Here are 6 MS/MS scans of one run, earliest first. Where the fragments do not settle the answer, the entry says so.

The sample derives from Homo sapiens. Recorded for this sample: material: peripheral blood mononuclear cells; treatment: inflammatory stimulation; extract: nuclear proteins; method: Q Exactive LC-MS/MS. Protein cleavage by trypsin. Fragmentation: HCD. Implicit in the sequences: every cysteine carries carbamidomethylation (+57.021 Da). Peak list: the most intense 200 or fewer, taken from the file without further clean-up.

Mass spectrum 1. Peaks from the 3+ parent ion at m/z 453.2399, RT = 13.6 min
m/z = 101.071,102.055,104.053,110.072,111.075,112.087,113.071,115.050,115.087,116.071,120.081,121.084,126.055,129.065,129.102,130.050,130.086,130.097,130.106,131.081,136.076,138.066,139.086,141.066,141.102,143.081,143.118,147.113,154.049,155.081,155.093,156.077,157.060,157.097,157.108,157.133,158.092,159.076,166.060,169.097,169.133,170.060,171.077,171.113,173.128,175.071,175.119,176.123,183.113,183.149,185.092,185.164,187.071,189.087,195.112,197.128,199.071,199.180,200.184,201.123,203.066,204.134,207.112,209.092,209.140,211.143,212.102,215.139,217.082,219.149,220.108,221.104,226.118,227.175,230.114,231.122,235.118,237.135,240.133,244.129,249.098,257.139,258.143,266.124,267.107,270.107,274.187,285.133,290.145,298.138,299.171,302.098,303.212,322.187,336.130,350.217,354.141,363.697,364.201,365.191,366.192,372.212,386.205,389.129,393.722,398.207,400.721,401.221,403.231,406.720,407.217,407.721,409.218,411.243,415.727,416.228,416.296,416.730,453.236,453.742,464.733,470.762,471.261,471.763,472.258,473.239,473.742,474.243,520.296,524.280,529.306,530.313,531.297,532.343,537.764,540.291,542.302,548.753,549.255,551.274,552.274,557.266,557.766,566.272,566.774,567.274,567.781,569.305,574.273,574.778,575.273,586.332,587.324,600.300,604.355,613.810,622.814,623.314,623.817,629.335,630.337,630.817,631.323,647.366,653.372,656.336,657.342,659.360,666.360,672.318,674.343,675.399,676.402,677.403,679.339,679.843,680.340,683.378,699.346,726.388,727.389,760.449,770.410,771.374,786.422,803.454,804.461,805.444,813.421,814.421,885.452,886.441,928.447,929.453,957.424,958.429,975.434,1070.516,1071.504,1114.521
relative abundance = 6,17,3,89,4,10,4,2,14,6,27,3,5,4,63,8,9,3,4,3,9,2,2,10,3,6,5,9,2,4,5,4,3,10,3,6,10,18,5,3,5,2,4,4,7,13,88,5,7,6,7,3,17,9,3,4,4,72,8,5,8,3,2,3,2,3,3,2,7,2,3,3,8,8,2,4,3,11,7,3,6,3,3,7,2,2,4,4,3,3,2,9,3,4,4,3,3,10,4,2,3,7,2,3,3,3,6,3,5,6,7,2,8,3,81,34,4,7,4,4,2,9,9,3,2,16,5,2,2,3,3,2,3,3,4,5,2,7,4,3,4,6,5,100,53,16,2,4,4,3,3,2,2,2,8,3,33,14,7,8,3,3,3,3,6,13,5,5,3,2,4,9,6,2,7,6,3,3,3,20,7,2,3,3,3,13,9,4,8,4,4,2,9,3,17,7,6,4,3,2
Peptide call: IIGEDSPSRLDR
ID confidence: very strong
Runners-up: none
Modified residues: none
Elemental formula: C56H96N18O21
Intensity explained: 50%
Precursor neutral mass: 1356.698 Da
Ions assigned:
102.06	E immonium
112.09	R-NH3 immonium
143.12	int. IG-CO
157.10	int. SP-CO
157.11	y1-H2O
158.09	y1-NH3
159.08	int. GE-CO
171.11	int. IG
175.07	int. DS-CO
175.12	y1
176.12	y1 M+1
185.09	int. SP
187.07	int. GE
199.18	a2
200.18	a2 M+1
203.07	int. DS
227.18	b2
290.15	y2
302.10	int. GED
363.70	y6-NH3 2+
364.20	y6-NH3 2+ M+1
372.21	y6 2+
386.21	y3-NH3
389.13	int. GEDS
403.23	y3
406.72	y7-H2O 2+
407.22	y7-NH3 2+
407.72	y7-NH3 2+ M+1
415.73	y7 2+
416.23	y7 2+ M+1
416.73	y7 2+ M+2
473.24	y8 2+
473.74	y8 2+ M+1
474.24	y8 2+ M+2
537.76	y9 2+
542.30	y4-NH3
557.27	y10-H2O 2+
557.77	y10-H2O 2+ M+1
566.27	y10 2+
566.77	y10 2+ M+1
567.27	y10 2+ M+2
567.78	y10 2+ M+3
569.31	int. PSRLD
613.81	y11-H2O 2+
622.81	y11 2+
623.31	y11 2+ M+1
623.82	y11 2+ M+2
629.34	y5-NH3
630.34	y5-NH3 M+1
726.39	y6-NH3
727.39	y6-NH3 M+1
813.42	y7-NH3
814.42	y7-NH3 M+1
928.45	y8-NH3
929.45	y8-NH3 M+1
1114.52	y10-NH3

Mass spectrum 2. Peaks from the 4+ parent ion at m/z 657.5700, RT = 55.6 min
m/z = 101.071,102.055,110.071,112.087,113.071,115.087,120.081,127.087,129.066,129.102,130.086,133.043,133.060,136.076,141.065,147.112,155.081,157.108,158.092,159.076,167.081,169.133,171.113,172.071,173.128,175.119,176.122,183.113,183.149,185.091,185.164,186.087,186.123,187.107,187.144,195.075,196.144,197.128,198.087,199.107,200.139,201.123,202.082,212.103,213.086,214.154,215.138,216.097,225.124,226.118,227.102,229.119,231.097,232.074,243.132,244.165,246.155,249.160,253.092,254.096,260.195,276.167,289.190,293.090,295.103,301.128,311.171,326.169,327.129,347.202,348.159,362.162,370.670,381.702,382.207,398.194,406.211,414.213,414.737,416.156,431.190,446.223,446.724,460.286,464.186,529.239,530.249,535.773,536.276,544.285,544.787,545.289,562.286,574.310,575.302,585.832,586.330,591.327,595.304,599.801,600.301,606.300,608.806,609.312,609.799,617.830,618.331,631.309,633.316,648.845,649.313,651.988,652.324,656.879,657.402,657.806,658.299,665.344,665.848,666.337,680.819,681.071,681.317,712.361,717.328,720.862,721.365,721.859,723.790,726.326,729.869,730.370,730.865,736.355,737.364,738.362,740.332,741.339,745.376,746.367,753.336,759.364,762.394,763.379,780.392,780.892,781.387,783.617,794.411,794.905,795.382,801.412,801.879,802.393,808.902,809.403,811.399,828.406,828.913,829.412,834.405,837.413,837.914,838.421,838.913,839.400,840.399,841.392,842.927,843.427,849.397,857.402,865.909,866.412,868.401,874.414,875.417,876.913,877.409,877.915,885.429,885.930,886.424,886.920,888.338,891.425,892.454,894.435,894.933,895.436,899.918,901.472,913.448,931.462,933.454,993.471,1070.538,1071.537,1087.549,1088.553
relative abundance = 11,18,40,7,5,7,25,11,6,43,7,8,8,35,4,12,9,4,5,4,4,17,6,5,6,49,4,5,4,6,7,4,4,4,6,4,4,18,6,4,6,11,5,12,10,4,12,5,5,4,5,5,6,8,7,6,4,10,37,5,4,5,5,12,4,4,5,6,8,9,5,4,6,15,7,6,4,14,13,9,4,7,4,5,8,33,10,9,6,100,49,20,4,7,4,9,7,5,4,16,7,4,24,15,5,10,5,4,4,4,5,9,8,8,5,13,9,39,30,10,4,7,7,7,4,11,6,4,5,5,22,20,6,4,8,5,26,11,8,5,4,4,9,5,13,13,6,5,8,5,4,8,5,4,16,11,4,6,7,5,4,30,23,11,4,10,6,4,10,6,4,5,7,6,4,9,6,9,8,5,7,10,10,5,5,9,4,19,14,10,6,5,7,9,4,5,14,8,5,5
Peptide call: LYHDPNVNGGTELEPVEGNPYRR isolated at M+1
ID confidence: moderate
Runners-up: LYHDPNVN[Deamidated]GGTELEPVEGNPYRR - very weak
Precursor neutral mass: 2626.251 Da (M+1 peak)
Ions assigned for the leading candidate:
102.06	E immonium
110.07	H immonium
112.09	R-NH3 immonium
136.08	Y immonium
141.07	int. GT-H2O
157.11	y1-H2O
158.09	y1-NH3
159.08	int. GT
169.13	int. PV-CO
172.07	int. NG
175.12	y1
176.12	y1 M+1
185.09	int. DP-CO
197.13	int. PV
198.09	int. GGT-H2O
199.11	int. EP-CO
201.12	int. VE-CO
212.10	int. PN
213.09	int. DP
215.14	int. EL-CO
216.10	int. GGT
225.12	int. EL-H2O
227.10	int. EP
229.12	int. VE
231.10	int. TE
243.13	int. EL
249.16	a2
253.09	int. HD
254.10	int. HD M+1
301.13	int. YH
311.17	int. PNV
326.17	int. EPV
327.13	int. DPN
370.67	b6 2+
381.70	y6 2+
382.21	y6 2+ M+1
414.21	b3
416.16	int. YHD
446.22	y7 2+
446.72	y7 2+ M+1
464.19	int. HDPN
529.24	b4
535.77	y9-NH3 2+
536.28	y9-NH3 2+ M+1
544.29	y9 2+
544.79	y9 2+ M+1
545.29	y9 2+ M+2
574.31	y4-NH3
599.80	y10-H2O 2+
600.30	y10-H2O 2+ M+1
608.81	y10 2+
609.31	y10 2+ M+1
665.34	y11 2+
665.85	y11 2+ M+1
720.86	y12-H2O 2+
721.37	y12-H2O 2+ M+1
729.87	y12 2+
730.37	y12 2+ M+1
730.87	y12 2+ M+2
740.33	b6
741.34	b6 M+1
745.38	y6-NH3
762.39	y6
780.39	y13 2+
780.89	y13 2+ M+1
808.90	y14 2+
809.40	y14 2+ M+1
828.41	y15-H2O 2+
828.91	y15-H2O 2+ M+1
829.41	y15-H2O 2+ M+2
837.41	y15 2+
837.91	y15 2+ M+1
838.42	y15 2+ M+2
839.40	b7
840.40	b7 M+1
874.41	y7-NH3
875.42	y7-NH3 M+1
885.43	y16-H2O 2+
885.93	y16-H2O 2+ M+1
886.42	y16-H2O 2+ M+2
886.92	y16-H2O 2+ M+3
894.44	y16 2+
894.93	y16 2+ M+1
895.44	y16 2+ M+2
1070.54	y9-NH3
1071.54	y9-NH3 M+1

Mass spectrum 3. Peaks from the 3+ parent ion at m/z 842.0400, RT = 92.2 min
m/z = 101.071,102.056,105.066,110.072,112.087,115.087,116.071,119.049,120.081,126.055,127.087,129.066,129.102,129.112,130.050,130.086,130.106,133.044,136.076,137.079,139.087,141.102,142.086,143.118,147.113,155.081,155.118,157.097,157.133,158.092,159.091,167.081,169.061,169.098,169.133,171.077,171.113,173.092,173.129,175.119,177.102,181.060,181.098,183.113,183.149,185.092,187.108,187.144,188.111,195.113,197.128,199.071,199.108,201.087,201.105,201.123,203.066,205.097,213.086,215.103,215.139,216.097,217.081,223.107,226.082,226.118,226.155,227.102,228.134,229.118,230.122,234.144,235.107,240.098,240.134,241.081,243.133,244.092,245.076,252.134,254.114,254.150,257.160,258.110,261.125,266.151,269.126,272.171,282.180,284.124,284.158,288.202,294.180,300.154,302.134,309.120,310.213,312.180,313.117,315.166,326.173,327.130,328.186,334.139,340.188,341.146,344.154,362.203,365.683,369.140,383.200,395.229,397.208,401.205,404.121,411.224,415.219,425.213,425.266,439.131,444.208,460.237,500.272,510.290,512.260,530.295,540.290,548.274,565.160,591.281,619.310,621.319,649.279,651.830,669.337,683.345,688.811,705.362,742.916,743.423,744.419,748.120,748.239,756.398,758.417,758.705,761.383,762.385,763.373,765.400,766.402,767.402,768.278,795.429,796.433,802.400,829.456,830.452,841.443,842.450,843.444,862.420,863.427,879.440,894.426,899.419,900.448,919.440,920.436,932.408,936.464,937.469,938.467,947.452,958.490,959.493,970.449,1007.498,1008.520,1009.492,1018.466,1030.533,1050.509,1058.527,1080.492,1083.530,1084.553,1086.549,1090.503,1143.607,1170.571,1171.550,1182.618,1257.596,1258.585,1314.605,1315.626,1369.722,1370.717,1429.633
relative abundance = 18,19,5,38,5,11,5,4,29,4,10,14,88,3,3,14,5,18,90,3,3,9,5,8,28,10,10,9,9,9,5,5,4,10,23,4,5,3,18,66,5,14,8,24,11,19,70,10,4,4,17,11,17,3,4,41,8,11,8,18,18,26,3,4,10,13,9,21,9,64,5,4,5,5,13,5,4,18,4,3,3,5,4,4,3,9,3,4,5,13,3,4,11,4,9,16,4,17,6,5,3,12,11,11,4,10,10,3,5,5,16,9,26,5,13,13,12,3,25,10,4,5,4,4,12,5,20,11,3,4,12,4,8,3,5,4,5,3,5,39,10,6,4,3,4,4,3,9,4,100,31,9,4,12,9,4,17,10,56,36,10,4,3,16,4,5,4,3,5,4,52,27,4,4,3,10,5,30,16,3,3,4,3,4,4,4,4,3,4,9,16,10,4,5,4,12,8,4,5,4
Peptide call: IDVSIN[Deamidated]ECYDGSYAGNPQDIHR
ID confidence: very strong
Runners-up: none
Modified residues: deamidation on N6
Elemental formula: C106H158N30O40S
Intensity explained: 37%
Precursor neutral mass: 2523.098 Da
Ions assigned:
101.07	Q immonium
102.06	E immonium
110.07	H immonium
112.09	R-NH3 immonium
129.11	R immonium
133.04	C(cam) immonium
136.08	Y immonium
137.08	Y immonium M+1
158.09	y1-NH3
175.12	y1
201.12	a2
229.12	b2
230.12	b2 M+1
269.13	int. GNP
284.12	int. DVS-H2O
302.13	int. DVS
312.18	y2
328.19	b3
341.15	int. PQD
383.20	y6 2+
397.21	b4-H2O
415.22	b4
425.27	y3
439.13	int. CYD
510.29	b5-H2O
540.29	y4
765.40	y6
766.40	y6 M+1
767.40	y6 M+2
862.42	y7-NH3
863.43	y7-NH3 M+1
879.44	y7
919.44	y8-NH3
932.41	b8
936.46	y8
937.47	y8 M+1
938.47	y8 M+2
1007.50	y9
1170.57	y10
1257.60	y11
1314.61	y12
1429.63	y13

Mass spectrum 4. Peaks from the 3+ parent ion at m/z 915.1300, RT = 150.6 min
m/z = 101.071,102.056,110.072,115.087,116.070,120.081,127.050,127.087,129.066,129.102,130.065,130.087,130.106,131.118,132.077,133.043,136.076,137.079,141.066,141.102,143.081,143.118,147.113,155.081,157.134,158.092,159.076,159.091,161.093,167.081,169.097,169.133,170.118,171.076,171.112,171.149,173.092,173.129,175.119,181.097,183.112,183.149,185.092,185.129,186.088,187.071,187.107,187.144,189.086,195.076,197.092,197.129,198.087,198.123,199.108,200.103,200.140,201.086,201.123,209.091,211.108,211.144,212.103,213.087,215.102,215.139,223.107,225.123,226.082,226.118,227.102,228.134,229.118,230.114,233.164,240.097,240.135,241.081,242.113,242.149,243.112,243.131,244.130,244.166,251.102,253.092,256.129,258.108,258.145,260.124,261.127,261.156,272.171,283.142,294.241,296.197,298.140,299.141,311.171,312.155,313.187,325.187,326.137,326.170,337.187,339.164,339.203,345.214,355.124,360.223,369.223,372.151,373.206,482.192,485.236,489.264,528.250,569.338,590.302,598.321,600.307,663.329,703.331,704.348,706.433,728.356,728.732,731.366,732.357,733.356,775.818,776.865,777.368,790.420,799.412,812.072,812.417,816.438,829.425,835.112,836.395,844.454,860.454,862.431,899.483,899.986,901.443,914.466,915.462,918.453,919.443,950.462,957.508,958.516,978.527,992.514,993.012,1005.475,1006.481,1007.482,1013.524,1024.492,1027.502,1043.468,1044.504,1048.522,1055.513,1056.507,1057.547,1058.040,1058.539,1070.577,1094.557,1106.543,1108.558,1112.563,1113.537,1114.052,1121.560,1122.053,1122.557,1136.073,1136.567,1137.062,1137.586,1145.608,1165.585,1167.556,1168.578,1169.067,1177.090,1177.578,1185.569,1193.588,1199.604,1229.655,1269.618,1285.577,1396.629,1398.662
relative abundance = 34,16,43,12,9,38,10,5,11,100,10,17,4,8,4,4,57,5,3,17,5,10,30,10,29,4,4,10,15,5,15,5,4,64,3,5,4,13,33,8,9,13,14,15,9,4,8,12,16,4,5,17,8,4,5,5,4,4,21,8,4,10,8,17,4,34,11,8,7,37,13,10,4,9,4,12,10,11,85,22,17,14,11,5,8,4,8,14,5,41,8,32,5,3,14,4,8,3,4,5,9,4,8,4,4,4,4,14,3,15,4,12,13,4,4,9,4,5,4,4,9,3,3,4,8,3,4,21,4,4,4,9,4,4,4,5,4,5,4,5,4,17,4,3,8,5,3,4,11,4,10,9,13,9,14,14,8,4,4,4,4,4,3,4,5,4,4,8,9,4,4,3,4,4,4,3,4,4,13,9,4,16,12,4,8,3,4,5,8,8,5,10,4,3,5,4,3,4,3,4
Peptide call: TSALQ[Deamidated]EEADSIQRNELLLNQEVNK
ID confidence: moderate
Runners-up: TSALQEEADSIQRN[Deamidated]ELLLNQEVNK - very weak; TSALQEEADSIQ[Deamidated]RNELLLNQEVNK - very weak
Precursor neutral mass: 2742.368 Da
Ions assigned for the leading candidate:
101.07	Q immonium
102.06	E immonium
129.10	y1-H2O
130.09	y1-NH3
130.11	y1-H2O M+1
147.11	y1
161.09	a2
171.08	b2-H2O
189.09	b2
242.11	b3-H2O
244.13	y2-NH3
260.12	b3
261.13	b3 M+1
261.16	y2
345.21	a4
360.22	y3
372.15	int. NQE
373.21	b4
485.24	int. LNQE
489.26	y4
528.25	int. QRNE
600.31	y5-NH3
731.37	y6
790.42	y13-H2O 2+
844.45	y7
899.48	y15 2+
899.99	y15 2+ M+1
950.46	b17 2+
992.51	y17 2+
993.01	y17 2+ M+1
1048.52	y18-NH3 2+
1055.51	b19-NH3 2+
1112.56	y19-H2O 2+
1121.56	y19 2+
1122.05	y19 2+ M+1
1122.56	y19 2+ M+2
1177.09	y20-H2O 2+
1177.58	y20-NH3 2+
1269.62	y22-NH3 2+

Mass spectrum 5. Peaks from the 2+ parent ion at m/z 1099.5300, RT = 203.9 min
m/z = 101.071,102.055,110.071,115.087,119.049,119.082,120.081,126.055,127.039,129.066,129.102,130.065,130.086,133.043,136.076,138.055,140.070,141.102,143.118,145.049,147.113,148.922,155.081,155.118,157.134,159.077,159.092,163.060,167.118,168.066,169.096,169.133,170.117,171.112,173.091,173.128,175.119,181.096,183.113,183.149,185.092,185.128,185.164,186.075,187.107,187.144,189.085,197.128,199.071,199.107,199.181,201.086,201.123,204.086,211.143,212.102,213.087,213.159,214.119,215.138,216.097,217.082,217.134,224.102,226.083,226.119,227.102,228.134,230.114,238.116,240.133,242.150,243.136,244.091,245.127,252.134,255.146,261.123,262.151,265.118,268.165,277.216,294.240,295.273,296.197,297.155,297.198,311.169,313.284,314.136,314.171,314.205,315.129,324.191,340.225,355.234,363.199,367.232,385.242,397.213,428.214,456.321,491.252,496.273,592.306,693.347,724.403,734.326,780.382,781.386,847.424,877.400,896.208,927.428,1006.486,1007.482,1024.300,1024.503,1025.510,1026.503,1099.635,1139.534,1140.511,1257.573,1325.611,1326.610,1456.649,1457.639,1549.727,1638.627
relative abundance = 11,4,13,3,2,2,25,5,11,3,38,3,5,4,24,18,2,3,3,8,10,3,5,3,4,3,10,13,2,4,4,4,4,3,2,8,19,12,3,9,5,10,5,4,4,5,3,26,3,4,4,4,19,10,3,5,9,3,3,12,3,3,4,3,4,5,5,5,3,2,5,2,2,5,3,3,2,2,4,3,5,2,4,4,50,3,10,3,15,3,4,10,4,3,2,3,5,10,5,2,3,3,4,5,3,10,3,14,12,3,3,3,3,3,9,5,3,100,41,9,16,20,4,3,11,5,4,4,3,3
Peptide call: LTVIAEN[Deamidated]MWDPFSTTQTSR
ID confidence: moderate
Runners-up: LTVIAENMWDPFSTTQTSR isolated at M+1 - very weak
Precursor neutral mass: 2197.045 Da
Ions assigned for the leading candidate:
101.07	Q immonium
102.06	E immonium
120.08	F immonium
157.13	int. IA-CO
159.09	W immonium
173.09	int. AE-CO
173.13	int. TV-CO
175.12	y1
183.11	int. TV-H2O
185.09	int. DP-CO
185.13	int. IA
185.16	int. VI-CO
187.14	a2
189.09	int. ST
197.13	b2-H2O
201.09	int. AE
201.12	int. TV
212.10	int. TQ-H2O
213.09	int. DP
213.16	int. VI
215.14	b2
230.11	int. TQ
245.13	y2-NH3
262.15	y2
296.20	b3-H2O
297.20	b3-H2O M+1
314.17	int. IAE
314.21	b3
363.20	y3
385.24	int. TVIA
491.25	y4
592.31	y5
693.35	y6
780.38	y7
781.39	y7 M+1
1006.49	y9-H2O
1007.48	y9-H2O M+1
1024.50	y9
1025.51	y9 M+1
1139.53	y10
1325.61	y11
1326.61	y11 M+1
1456.65	y12

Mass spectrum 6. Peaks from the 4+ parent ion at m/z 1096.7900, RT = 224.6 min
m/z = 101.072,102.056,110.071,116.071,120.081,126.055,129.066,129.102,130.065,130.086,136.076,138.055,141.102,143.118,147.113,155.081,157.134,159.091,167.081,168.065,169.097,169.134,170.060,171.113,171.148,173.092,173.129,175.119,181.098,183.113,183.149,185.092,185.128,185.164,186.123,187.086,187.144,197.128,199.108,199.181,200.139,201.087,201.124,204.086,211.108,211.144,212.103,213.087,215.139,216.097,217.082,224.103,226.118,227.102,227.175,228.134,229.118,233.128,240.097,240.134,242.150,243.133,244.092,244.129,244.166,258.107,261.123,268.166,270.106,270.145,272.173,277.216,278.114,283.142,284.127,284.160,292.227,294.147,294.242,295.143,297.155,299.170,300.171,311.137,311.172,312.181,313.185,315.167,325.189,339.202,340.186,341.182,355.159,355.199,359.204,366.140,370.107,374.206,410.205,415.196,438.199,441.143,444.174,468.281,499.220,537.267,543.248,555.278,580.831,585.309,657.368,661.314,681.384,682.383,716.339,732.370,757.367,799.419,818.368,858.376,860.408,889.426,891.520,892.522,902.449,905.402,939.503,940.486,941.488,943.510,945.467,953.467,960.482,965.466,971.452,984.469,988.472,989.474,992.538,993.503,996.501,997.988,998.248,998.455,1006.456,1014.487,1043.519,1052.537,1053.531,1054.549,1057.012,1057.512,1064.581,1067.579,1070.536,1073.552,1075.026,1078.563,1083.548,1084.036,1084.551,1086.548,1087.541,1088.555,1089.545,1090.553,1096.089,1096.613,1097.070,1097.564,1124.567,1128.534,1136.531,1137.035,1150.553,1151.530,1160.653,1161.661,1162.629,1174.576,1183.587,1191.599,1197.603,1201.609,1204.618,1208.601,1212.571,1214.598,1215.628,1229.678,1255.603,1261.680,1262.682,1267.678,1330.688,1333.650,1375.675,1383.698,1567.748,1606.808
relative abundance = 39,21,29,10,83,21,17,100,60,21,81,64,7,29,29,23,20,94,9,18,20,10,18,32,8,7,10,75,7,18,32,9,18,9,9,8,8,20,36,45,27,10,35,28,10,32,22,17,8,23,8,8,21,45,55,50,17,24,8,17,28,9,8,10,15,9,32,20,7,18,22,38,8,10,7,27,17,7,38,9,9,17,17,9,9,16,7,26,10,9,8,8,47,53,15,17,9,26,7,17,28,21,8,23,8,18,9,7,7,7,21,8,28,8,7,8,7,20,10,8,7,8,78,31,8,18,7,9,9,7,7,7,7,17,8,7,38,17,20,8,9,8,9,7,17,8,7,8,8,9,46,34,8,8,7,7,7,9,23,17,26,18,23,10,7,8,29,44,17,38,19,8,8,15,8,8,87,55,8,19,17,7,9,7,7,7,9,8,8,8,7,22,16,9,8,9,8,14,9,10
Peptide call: VQADEQFGIWLDSSSPEQTVPYLWSEETPATPIGQAIHR isolated at M+1
ID confidence: strong
Runners-up: none
Modified residues: none
Elemental formula: C197H292N50O64
Intensity explained: 34%
Precursor neutral mass: 4383.131 Da (M+1 peak)
Ions assigned:
101.07	Q immonium
102.06	E immonium
110.07	H immonium
120.08	F immonium
136.08	Y immonium
159.09	W immonium
175.12	y1
200.14	a2
211.11	b2-NH3
228.13	b2
268.17	int. PIG
270.15	int. TPA
299.17	b3
312.18	y2
313.19	int. QAI
355.16	int. PEQ
355.20	y10 3+
374.21	int. PYL
415.20	int. WLD
444.17	int. QADE
543.25	b5
555.28	int. PEQTV
580.83	y11 2+
681.38	y6
682.38	y6 M+1
818.37	b7
858.38	b8-NH3
891.52	y8
892.52	y8 M+1
960.48	a9
965.47	y26 3+
971.45	b9-NH3
988.47	b9
989.47	b9 M+1
1070.54	y29 3+
1075.03	y19-NH3 2+
1083.55	y19 2+
1124.57	y20-NH3 2+
1160.65	y11
1161.66	y11 M+1
1174.58	b10
1183.59	y21 2+
1261.68	y12
1262.68	y12 M+1
1606.81	y15